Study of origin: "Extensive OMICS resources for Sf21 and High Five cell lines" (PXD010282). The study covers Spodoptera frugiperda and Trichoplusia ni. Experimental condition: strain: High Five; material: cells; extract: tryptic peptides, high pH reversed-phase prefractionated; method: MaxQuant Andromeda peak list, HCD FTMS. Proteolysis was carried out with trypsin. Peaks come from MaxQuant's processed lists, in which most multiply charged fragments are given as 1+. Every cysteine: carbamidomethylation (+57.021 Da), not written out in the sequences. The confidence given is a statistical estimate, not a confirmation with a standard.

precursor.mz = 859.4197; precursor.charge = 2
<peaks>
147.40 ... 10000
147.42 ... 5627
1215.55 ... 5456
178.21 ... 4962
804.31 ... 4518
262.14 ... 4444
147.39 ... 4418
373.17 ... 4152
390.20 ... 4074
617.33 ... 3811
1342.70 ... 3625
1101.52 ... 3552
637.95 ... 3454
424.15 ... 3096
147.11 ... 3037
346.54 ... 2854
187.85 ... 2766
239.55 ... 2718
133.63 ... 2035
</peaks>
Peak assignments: 147.11 (y1) | 262.14 (y2) | 373.17 (y3-NH3) | 390.20 (y3) | 617.33 (y5) | 804.31 (b7) | 1101.52 (b10)
Suggested sequence: CSQAGHYLLANIQDK
Confidence: 99%
Molecular formula: C73H116N22O24S
Explained intensity: 35%
Backbone bonds with an ion: 5 of 14
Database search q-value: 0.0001
Observed mass: 1716.825 Da
Residues whose order the peaks leave open: C1-Y7, L8-A10, N11-I12